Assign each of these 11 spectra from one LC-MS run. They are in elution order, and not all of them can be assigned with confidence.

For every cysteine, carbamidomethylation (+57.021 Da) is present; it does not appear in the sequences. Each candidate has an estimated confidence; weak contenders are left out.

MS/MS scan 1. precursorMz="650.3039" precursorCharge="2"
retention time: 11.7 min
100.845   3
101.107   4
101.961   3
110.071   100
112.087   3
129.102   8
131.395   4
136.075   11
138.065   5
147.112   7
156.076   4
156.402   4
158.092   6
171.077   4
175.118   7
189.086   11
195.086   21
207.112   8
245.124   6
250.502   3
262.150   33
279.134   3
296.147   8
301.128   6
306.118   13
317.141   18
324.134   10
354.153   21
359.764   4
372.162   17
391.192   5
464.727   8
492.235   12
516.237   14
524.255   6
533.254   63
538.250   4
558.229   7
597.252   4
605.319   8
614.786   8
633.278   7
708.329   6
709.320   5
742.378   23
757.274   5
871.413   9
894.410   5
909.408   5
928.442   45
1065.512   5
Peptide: AYHGEHLTESR
Confidence: very high, 99%
Not ruled out: none
Mods: none | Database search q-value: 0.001 | Observed mass: 1298.593 Da
Matched peaks: 110.071 (immonium H) | 112.087 (immonium R-NH3) | 136.075 (immonium Y) | 158.092 (y1-NH3) | 175.118 (y1) | 195.086 (internal HG) | 207.112 (a2) | 245.124 (y2-NH3) | 262.150 (y2) | 301.128 (internal YH) | 354.153 (b3-H2O) | 372.162 (b3) | 391.192 (y3) | 464.727 (y8^2) | 492.235 (y4) | 524.255 (y9-H2O^2) | 533.254 (y9^2) | 558.229 (b5) | 605.319 (y5) | 614.786 (y10^2) | 742.378 (y6) | 871.413 (y7) | 909.408 (b8) | 928.442 (y8) | 1065.512 (y9)

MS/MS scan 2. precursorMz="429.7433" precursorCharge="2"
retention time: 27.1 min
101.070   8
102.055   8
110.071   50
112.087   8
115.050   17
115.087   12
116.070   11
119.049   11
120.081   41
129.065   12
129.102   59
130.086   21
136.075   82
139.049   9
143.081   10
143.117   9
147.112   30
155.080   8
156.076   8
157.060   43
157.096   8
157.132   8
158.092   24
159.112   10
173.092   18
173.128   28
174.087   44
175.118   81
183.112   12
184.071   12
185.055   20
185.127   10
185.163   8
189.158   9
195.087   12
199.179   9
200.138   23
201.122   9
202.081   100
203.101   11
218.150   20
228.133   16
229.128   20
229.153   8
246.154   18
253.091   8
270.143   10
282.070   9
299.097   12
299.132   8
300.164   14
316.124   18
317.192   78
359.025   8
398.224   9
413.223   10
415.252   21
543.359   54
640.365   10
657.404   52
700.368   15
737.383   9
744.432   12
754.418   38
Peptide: NSNILAAR
Confidence: very high, 99%
Not ruled out: none
Mods: none | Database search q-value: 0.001 | Observed mass: 857.472 Da
Matched peaks: 112.087 (immonium R-NH3) | 115.087 (internal AA-CO) | 143.081 (internal AA) | 157.132 (internal LA-CO) | 158.092 (y1-NH3) | 174.087 (a2) | 175.118 (y1) | 184.071 (b2-H2O) | 185.055 (b2-NH3) | 185.127 (internal LA) | 200.138 (internal NI-CO) | 202.081 (b2) | 228.133 (internal NI) | 229.128 (y2-NH3) | 246.154 (y2) | 299.097 (b3-NH3) | 300.164 (y3-NH3) | 316.124 (b3) | 317.192 (y3) | 543.359 (y5) | 657.404 (y6) | 744.432 (y7)

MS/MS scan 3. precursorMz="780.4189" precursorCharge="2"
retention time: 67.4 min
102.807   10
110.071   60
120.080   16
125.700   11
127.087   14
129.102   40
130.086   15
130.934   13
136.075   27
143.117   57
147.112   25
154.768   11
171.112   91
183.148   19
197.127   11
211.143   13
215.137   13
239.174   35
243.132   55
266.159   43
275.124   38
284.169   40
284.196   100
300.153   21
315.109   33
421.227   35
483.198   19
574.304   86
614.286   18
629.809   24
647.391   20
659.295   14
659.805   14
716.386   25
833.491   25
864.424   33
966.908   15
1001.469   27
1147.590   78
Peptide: GLLEPGCSVLLHHK
Confidence: very high, 99%
Not ruled out: none
Mods: only the fixed ones | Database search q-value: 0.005 | Observed mass: 1558.823 Da
Matched peaks: 110.071 (immonium H) | 129.102 (y1-H2O) | 130.086 (y1-NH3) | 143.117 (a2) | 147.112 (y1) | 171.112 (b2) | 215.137 (internal LE-CO) | 243.132 (internal LE) | 266.159 (y2-H2O) | 275.124 (internal HH) | 284.169 (y2) | 284.196 (b3) | 315.109 (internal PGC) | 421.227 (y3) | 574.304 (y10^2) | 629.809 (y11-H2O^2) | 647.391 (y5) | 833.491 (y7) | 1147.590 (y10)

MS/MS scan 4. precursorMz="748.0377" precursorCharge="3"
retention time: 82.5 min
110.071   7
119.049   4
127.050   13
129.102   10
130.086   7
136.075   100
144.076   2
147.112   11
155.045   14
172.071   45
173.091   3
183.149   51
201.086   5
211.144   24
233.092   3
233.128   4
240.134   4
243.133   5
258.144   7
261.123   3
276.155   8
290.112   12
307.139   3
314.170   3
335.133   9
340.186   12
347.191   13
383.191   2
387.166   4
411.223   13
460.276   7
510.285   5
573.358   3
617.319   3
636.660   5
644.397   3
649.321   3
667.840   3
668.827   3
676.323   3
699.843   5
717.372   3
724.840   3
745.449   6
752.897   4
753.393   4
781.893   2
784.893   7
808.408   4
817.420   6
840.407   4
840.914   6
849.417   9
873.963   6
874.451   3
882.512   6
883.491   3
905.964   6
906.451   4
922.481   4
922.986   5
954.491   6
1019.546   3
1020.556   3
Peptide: GNYPIEAVTM(ox)MHHTALLAEK
Confidence: low, 50%
Not ruled out: GNYPIEAVTMM(ox)HHTALLAEK, low, 45%
Localization is not certain.
Observed mass: 2241.091 Da
Matched peaks, assuming the first: 110.071 (immonium H) | 129.102 (y1-H2O) | 130.086 (y1-NH3) | 136.075 (immonium Y) | 144.076 (a2) | 147.112 (y1) | 155.045 (b2-NH3) | 172.071 (b2) | 173.091 (internal TA) | 183.149 (internal PI-CO) | 201.086 (internal EA) | 211.144 (internal PI) | 233.128 (internal YP-CO) | 243.133 (internal IE) | 258.144 (y2-H2O) | 261.123 (internal YP) | 276.155 (y2) | 307.139 (a3) | 314.170 (internal IEA) | 335.133 (b3) | 340.186 (internal PIE) | 347.191 (y3) | 411.223 (internal PIEA) | 460.276 (y4) | 510.285 (y9^2) | 573.358 (y5) | 617.319 (y11-CH4SO^2) | 636.660 (y17^3) | 644.397 (y6) | 649.321 (y11^2) | 699.843 (y12^2) | 745.449 (y7) | 752.897 (y14-CH4SO^2) | 753.393 (y14-CH4SO^2 M+1) | 784.893 (y14^2) | 817.420 (y15-CH4SO^2) | 840.407 (y15-H2O^2) | 840.914 (y15-NH3^2) | 849.417 (y15^2) | 873.963 (y16-CH4SO^2) | 882.512 (y8) | 905.964 (y16^2) | 922.481 (y17-CH4SO^2) | 922.986 (y17-CH4SO^2 M+1) | 954.491 (y17^2) | 1019.546 (y9) | 1020.556 (y9 M+1)

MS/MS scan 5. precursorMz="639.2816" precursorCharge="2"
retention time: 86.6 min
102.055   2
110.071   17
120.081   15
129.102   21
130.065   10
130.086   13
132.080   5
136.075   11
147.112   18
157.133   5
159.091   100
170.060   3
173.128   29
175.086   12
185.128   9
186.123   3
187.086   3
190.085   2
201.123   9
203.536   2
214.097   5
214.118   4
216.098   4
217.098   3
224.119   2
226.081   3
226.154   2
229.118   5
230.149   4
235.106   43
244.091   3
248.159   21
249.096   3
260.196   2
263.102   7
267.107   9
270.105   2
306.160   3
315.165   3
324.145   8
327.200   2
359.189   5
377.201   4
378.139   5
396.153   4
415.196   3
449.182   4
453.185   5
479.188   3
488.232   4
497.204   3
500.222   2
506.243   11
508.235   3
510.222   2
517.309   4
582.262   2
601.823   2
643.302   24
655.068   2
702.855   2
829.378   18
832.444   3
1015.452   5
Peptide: DFWWHEETK
Confidence: very high, 99%
Not ruled out: none
Mods: none | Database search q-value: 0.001 | Observed mass: 1276.549 Da
Matched peaks: 102.055 (immonium E) | 110.071 (immonium H) | 120.081 (immonium F) | 129.102 (y1-H2O) | 130.086 (y1-NH3) | 147.112 (y1) | 159.091 (immonium W) | 230.149 (y2-H2O) | 235.106 (a2) | 248.159 (y2) | 249.096 (internal HE-H2O) | 263.102 (b2) | 267.107 (internal HE) | 324.145 (internal WH) | 359.189 (y3-H2O) | 377.201 (y3) | 378.139 (internal HEE-H2O) | 396.153 (internal HEE) | 415.196 (y6^2) | 449.182 (b3) | 453.185 (internal WHE) | 488.232 (y4-H2O) | 506.243 (y4) | 508.235 (y7^2) | 510.222 (internal WWH) | 643.302 (y5) | 829.378 (y6) | 1015.452 (y7)

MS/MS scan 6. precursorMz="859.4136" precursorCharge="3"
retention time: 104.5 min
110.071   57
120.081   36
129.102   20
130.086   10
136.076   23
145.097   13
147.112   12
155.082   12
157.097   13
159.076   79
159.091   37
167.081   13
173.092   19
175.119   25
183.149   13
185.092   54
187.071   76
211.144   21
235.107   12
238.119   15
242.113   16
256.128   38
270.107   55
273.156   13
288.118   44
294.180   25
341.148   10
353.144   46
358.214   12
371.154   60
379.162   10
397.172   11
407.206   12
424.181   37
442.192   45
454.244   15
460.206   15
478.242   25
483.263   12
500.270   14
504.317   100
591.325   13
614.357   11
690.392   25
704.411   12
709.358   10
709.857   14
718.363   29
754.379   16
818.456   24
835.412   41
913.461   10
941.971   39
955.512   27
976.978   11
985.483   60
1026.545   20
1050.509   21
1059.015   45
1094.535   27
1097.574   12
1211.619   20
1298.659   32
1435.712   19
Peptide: DATTAFSGGVYAHSNAAHNLLATMR
Confidence: very high, 99%
Not ruled out: none
Mods: none | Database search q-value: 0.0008 | Observed mass: 2575.219 Da
Matched peaks: 110.071 (immonium H) | 120.081 (immonium F) | 129.102 (internal GV-CO) | 136.076 (immonium Y) | 145.097 (internal AT-CO) | 155.082 (internal AT-H2O) | 157.097 (internal GV) | 159.076 (a2) | 173.092 (internal AT) | 175.119 (y1) | 187.071 (b2) | 235.107 (internal FS) | 270.107 (b3-H2O) | 288.118 (b3) | 371.154 (b4-H2O) | 407.206 (y3) | 442.192 (b5-H2O) | 460.206 (b5) | 478.242 (y4) | 591.325 (y5) | 704.411 (y6) | 709.358 (y13-H2O^2) | 709.857 (y13-NH3^2) | 718.363 (y13^2) | 818.456 (y7) | 835.412 (y15^2) | 913.461 (y17^2) | 941.971 (y18^2) | 955.512 (y8) | 976.978 (y19-NH3^2) | 985.483 (y19^2) | 1026.545 (y9) | 1050.509 (y20-NH3^2) | 1059.015 (y20^2) | 1094.535 (y21^2) | 1097.574 (y10) | 1211.619 (y11) | 1298.659 (y12) | 1435.712 (y13)

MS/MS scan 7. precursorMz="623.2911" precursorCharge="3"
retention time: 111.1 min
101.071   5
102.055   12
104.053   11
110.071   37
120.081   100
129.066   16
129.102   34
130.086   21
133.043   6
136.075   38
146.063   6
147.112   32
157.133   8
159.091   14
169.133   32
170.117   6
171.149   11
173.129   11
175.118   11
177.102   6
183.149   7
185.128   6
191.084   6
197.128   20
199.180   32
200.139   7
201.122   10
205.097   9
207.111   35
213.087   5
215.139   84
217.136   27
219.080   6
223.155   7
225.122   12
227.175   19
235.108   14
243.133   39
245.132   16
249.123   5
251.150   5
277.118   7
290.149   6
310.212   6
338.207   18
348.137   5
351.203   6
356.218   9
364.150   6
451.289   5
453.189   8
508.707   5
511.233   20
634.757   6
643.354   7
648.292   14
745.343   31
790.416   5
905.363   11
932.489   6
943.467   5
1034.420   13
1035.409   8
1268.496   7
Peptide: EIILMSFECPHCGFK
Confidence: very high, 99%
Not ruled out: none
Mods: only the fixed ones | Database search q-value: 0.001 | Observed mass: 1866.851 Da
Matched peaks: 102.055 (a1) | 104.053 (immonium M) | 110.071 (immonium H) | 120.081 (immonium F) | 129.102 (y1-H2O) | 130.086 (y1-NH3) | 133.043 (immonium C(cam)) | 147.112 (y1) | 177.102 (internal GF-CO) | 191.084 (internal MS-CO) | 199.180 (internal II-CO) | 205.097 (internal GF) | 207.111 (internal SF-CO) | 215.139 (a2) | 217.136 (internal LM-CO) | 219.080 (internal MS) | 225.122 (b2-H2O) | 227.175 (internal II) | 235.108 (internal SF) | 243.133 (b2) | 245.132 (internal LM) | 249.123 (internal FE-CO) | 277.118 (internal FE) | 338.207 (b3-H2O) | 351.203 (y3) | 356.218 (b3) | 364.150 (internal SFE) | 451.289 (b4-H2O) | 453.189 (y7^2) | 508.707 (y8-H2O^2) | 511.233 (y4) | 634.757 (y10^2) | 648.292 (y5) | 745.343 (y6) | 905.363 (y7) | 1034.420 (y8) | 1268.496 (y10)

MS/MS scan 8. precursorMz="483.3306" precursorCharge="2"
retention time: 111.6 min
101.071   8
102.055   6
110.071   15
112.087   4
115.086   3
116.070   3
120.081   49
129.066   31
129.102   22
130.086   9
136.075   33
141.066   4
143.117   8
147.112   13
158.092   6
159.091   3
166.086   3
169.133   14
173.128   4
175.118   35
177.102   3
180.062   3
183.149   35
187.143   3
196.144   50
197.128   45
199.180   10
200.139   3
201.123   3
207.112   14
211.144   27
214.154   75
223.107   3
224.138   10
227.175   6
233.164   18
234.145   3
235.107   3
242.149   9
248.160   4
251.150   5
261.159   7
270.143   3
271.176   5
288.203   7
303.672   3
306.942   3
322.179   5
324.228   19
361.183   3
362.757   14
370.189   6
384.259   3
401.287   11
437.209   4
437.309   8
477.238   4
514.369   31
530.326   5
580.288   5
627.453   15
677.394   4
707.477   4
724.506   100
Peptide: QLPLLILR
Confidence: very high, 99%
Not ruled out: none
Mods: none | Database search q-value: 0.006 | Observed mass: 964.647 Da
Matched peaks: 101.071 (a1) | 112.087 (immonium R-NH3) | 158.092 (y1-NH3) | 175.118 (y1) | 214.154 (a2) | 224.138 (b2-H2O) | 242.149 (b2) | 271.176 (y2-NH3) | 288.203 (y2) | 322.179 (b3-NH3) | 324.228 (internal LPL) | 362.757 (y6^2) | 384.259 (y3-NH3) | 401.287 (y3) | 437.309 (internal LPLL) | 514.369 (y4) | 627.453 (y5) | 707.477 (y6-NH3) | 724.506 (y6)

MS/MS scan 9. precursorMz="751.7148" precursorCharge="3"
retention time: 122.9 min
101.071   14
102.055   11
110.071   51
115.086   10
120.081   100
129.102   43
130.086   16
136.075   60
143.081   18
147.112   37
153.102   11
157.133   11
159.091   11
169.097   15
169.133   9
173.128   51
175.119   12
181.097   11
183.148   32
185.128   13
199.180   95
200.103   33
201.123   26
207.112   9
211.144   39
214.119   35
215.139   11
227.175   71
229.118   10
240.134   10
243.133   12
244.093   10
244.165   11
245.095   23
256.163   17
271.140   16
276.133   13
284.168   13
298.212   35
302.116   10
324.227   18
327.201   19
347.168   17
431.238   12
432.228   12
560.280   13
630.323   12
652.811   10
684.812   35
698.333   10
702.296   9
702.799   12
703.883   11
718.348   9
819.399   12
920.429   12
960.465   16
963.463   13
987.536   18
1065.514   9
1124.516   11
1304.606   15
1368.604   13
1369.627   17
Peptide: LLAAAAQFVPM(ox)GFTTATDFHK
Confidence: high, 90%
Not ruled out: none
Mods: oxidation on M11 | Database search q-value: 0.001 | Observed mass: 2252.123 Da
Matched peaks: 101.071 (immonium Q) | 110.071 (immonium H) | 120.081 (immonium F) | 129.102 (y1-H2O) | 130.086 (y1-NH3) | 147.112 (y1) | 199.180 (a2) | 214.119 (internal AAA) | 227.175 (b2) | 256.163 (internal LAA) | 271.140 (internal AAQ) | 284.168 (y2) | 298.212 (b3) | 302.116 (internal PM(ox)G) | 327.201 (internal LAAA) | 347.168 (internal AQF) | 431.238 (y3) | 652.811 (y12-CH4SO^2) | 684.812 (y12^2) | 718.348 (y6) | 819.399 (y7) | 1368.604 (y12)

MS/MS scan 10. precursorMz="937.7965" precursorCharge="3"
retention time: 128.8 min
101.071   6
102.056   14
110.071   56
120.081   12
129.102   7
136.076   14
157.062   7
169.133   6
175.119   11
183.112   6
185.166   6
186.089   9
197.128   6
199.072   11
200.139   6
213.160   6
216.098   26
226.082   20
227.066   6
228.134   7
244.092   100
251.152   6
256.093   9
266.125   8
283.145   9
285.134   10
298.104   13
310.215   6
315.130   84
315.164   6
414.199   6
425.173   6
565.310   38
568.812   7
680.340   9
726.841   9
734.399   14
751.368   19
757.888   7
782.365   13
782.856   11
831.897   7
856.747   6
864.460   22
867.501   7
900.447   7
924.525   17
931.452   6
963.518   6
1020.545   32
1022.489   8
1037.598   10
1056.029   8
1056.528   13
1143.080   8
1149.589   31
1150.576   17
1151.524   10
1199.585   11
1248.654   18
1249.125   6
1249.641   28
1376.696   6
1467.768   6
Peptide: NEAVDATHLAEFHQVEGVIADYNIR
Confidence: very high, 99%
Not ruled out: none
Mods: none | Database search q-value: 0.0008 | Observed mass: 2810.368 Da
Matched peaks: 101.071 (immonium Q) | 102.056 (immonium E) | 110.071 (immonium H) | 120.081 (immonium F) | 136.076 (immonium Y) | 175.119 (y1) | 185.166 (internal VI-CO) | 200.139 (internal QV-CO) | 213.160 (internal VI) | 216.098 (a2) | 226.082 (b2-H2O) | 227.066 (b2-NH3) | 228.134 (internal QV) | 244.092 (b2) | 251.152 (internal HL) | 266.125 (internal HQ) | 285.134 (internal FH) | 298.104 (b3-NH3) | 315.130 (b3) | 414.199 (b4) | 565.310 (y4) | 680.340 (y5) | 751.368 (y6) | 782.365 (b14^2) | 831.897 (b15^2) | 864.460 (y7) | 963.518 (y8) | 1020.545 (y9) | 1022.489 (b10) | 1056.029 (y18^2) | 1056.528 (y18^2 M+1) | 1149.589 (y10) | 1151.524 (b11) | 1199.585 (y21^2) | 1248.654 (y11) | 1249.125 (y22^2) | 1376.696 (y12)

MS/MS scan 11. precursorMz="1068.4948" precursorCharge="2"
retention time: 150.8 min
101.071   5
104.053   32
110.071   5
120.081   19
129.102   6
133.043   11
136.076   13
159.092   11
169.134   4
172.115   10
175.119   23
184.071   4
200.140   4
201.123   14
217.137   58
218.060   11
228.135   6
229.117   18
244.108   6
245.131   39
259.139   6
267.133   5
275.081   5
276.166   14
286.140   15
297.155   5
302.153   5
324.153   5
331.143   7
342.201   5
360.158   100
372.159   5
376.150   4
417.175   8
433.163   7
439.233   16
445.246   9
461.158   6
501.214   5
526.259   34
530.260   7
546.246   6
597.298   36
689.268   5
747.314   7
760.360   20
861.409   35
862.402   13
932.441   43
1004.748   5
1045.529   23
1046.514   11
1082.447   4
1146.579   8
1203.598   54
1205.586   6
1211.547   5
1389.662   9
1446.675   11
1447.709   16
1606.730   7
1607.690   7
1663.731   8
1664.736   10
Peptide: MLDLGCGWGTLATYASYTR
Confidence: very high, 99%
Not ruled out: none
Mods: only the fixed ones | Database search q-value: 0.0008 | Observed mass: 2134.975 Da
Matched peaks: 104.053 (immonium M) | 133.043 (immonium C(cam)) | 136.076 (immonium Y) | 159.092 (immonium W) | 175.119 (y1) | 201.123 (internal LD-CO) | 217.137 (a2) | 218.060 (internal GC) | 229.117 (internal LD) | 244.108 (internal GW) | 245.131 (b2) | 259.139 (y2-NH3) | 275.081 (internal GCG) | 276.166 (y2) | 286.140 (internal DLG) | 331.143 (internal LGC) | 342.201 (internal LDL) | 360.158 (b3) | 439.233 (y3) | 461.158 (internal GCGW) | 526.259 (y4) | 530.260 (b5) | 597.298 (y5) | 747.314 (b7) | 760.360 (y6) | 861.409 (y7) | 932.441 (y8) | 1045.529 (y9) | 1146.579 (y10) | 1203.598 (y11) | 1389.662 (y12) | 1606.730 (y14) | 1663.731 (y15) | 1664.736 (y15 M+1)

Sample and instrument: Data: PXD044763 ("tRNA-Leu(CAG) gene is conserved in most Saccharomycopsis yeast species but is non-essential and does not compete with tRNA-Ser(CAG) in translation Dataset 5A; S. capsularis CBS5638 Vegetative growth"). Biological source: Saccharomycopsis capsularis. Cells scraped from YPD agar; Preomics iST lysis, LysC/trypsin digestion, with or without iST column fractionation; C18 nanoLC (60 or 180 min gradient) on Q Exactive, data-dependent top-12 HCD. Recorded for this sample: strain: CBS5638; material: cells; time: 3 days (vegetative growth); medium: YPD agar. Protease used: trypsin. The peptide ions were fragmented by HCD; the mass spectrometer was Q Exactive.